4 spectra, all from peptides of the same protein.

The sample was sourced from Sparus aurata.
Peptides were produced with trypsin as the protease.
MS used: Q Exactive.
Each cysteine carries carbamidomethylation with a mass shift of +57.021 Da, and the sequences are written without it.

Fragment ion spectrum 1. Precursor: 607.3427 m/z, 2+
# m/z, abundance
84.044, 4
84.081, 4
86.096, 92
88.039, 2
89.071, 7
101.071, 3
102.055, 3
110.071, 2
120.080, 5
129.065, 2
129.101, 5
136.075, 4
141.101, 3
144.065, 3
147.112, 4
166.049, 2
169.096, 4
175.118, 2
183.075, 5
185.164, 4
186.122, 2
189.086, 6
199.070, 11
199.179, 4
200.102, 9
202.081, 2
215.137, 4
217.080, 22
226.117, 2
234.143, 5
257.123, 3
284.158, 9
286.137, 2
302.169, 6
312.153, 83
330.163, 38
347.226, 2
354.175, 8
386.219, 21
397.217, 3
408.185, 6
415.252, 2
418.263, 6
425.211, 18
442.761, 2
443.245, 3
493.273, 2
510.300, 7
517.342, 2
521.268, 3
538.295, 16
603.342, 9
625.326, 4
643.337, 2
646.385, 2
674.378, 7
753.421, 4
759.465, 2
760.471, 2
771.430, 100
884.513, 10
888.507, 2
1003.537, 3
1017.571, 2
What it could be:
1) DTIIPAGQAISK, firm, 99%
Fragment ions: y1 = 147.112, y2 = 234.143, y3 = 347.226, y4 = 418.263, y6 = 603.342, y7 = 674.378, y8 = 771.430, y8²⁺ = 386.219, y9 = 884.513, y9²⁺ = 442.761, b2 = 217.080, b3 = 330.163, b4 = 443.245, y1-H2O = 129.101, y8-H2O = 753.421, b2-H2O = 199.070, b3-H2O = 312.153, a1 = 88.039, a2 = 189.086, a3 = 302.169, a4 = 415.252, AG internal = 129.065, PA-CO internal = 141.101, PA internal = 169.096, QA internal = 200.102, TI internal = 215.137, PAG internal = 226.117, AGQ internal = 257.123, PAGQ internal = 354.175, PAGQA internal = 425.211, PAGQAI internal = 538.295, imm Q-NH3 = 84.044, imm K-NH3 = 84.081, imm L/I = 86.096, imm Q = 101.071

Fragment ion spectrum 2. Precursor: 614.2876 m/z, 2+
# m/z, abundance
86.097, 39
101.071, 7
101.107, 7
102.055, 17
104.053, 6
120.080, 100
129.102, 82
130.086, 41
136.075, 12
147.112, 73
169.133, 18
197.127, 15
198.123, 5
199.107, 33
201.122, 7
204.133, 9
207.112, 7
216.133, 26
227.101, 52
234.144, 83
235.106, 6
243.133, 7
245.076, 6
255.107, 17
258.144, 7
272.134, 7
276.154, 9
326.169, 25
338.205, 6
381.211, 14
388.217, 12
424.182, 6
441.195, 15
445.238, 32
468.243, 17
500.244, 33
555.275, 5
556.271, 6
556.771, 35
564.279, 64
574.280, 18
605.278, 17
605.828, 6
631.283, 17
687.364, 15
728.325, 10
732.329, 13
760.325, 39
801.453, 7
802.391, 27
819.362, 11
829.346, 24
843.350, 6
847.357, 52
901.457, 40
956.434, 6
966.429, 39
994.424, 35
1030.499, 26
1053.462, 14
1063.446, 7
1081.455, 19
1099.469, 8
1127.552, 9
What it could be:
1) DRLDMESFSK, firm, 99%
Fragment ions: y1 = 147.112, y2 = 234.144, y3 = 381.211, y4 = 468.243, y6 = 728.325, y7 = 843.350, y8 = 956.434, y9²⁺ = 556.771, b2 = 272.134, b4 = 500.244, b5 = 631.283, b6 = 760.325, b7 = 847.357, b7²⁺ = 424.182, b8 = 994.424, b9 = 1081.455, y1-H2O = 129.102, y1-NH3 = 130.086, y2-H2O = 216.133, b2-NH3 = 255.107, b7-H2O = 829.346, b9-H2O = 1063.446, a6 = 732.329, a7 = 819.362, a8 = 966.429, a9 = 1053.462, p-H2O²⁺ = 605.278, SF-CO internal = 207.112, SF internal = 235.106, imm L/I = 86.097, imm K = 101.107, imm E = 102.055, imm M = 104.053, imm F = 120.080

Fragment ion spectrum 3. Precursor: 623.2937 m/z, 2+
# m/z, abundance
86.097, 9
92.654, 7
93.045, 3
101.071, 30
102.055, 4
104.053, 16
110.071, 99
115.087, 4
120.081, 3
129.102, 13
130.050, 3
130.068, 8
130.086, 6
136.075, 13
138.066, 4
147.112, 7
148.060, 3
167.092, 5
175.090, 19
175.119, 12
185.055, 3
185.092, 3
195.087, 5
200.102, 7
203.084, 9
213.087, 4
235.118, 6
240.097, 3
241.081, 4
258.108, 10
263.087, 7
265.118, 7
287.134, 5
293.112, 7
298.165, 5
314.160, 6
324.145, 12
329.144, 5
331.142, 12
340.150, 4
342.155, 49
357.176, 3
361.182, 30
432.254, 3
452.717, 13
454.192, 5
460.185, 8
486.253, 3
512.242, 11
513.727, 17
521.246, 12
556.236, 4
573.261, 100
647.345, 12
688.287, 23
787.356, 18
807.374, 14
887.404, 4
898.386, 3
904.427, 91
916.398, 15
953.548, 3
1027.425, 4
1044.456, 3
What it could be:
1) FGHPCSQGISR, firm, 99%
Fragment ions: y1 = 175.119, y4 = 432.254, y6 = 647.345, y7 = 807.374, y8 = 904.427, y8²⁺ = 452.717, y9²⁺ = 521.246, b3 = 342.155, y8-NH3 = 887.404, y9-H2O²⁺ = 512.242, b3-H2O = 324.145, a3 = 314.160, GH-CO internal = 167.092, GH internal = 195.087, HP internal = 235.118, imm L/I = 86.097, imm Q = 101.071, imm H = 110.071, imm F = 120.081
Probably mixed in: MAQEVDPDGER (2+, m/z 623.77): b2 = 203.084, b3 = 331.142, y3 = 361.182, b4 = 460.185, y5 = 573.261, y6 = 688.287, y7 = 787.356, y8 = 916.398, y9 = 1044.456

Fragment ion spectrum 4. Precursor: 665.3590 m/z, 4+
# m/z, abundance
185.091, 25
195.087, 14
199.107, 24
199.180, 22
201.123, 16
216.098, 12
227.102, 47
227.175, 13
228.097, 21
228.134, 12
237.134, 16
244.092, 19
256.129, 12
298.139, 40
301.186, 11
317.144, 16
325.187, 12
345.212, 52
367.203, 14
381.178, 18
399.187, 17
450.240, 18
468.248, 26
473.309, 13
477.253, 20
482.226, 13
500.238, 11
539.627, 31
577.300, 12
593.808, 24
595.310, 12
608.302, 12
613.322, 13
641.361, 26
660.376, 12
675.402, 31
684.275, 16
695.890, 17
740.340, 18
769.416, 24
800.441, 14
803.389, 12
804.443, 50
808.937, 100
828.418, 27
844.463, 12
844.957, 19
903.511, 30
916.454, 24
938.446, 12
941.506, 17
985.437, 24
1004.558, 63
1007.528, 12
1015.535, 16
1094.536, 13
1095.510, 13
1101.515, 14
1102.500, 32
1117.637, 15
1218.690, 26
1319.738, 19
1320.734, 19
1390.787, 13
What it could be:
1) GSTAKPVQTTAPEATTLTVETTKPTK, firm, 99%
Fragment ions: y3 = 345.212, y4 = 473.309, y6 = 675.402, y7 = 804.443, y8 = 903.511, y9 = 1004.558, y10 = 1117.637, y11 = 1218.690, y12 = 1319.738, y12²⁺ = 660.376, y13²⁺ = 695.890, y15²⁺ = 808.937, y15³⁺ = 539.627, y16²⁺ = 844.463, b4 = 317.144, b7 = 641.361, b8 = 769.416, b3-H2O = 228.097, b10-H2O²⁺ = 477.253, PT internal = 199.107, TV internal = 201.123, PE internal = 227.102, VQ internal = 228.134, APE internal = 298.139, TAK internal = 301.186, PVQ internal = 325.187, TAPE internal = 399.187, y12 iso1 = 1320.734

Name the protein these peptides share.
VWFD domain-containing protein (A0A671UB16).

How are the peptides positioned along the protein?
DRLDMESFSK (180-189), FGHPCSQGISR (495-505), DTIIPAGQAISK (648-659), GSTAKPVQTTAPEATTLTVETTKPTK (1413-1438).

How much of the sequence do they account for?
They cover 4% of the protein, 59 of its 1468 residues.